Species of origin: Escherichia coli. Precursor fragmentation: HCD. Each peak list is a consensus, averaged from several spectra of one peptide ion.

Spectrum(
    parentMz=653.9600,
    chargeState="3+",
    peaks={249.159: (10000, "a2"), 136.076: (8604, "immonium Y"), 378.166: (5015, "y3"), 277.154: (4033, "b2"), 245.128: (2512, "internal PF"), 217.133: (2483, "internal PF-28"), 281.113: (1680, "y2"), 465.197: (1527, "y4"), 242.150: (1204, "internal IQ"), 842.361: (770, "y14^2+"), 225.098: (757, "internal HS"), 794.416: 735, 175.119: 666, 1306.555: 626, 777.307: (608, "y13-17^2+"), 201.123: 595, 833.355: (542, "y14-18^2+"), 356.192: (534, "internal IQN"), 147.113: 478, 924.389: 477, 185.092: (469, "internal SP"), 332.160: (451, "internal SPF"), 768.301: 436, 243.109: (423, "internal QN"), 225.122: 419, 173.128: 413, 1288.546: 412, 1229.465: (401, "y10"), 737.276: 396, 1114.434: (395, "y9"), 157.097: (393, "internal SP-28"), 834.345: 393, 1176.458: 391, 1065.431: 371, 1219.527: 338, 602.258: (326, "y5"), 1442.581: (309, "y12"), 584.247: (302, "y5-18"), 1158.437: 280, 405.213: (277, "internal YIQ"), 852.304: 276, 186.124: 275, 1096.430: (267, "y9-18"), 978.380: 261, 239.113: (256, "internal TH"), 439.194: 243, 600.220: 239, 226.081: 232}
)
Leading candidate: IYIQNVDHC[Carbamidomethyl]NTHSPFD
Confidence in the match: near certain
Modified residues: carbamidomethylation on C9
Formula: C85H122N24O28S
Theoretical neutral mass: 1958.8581 Da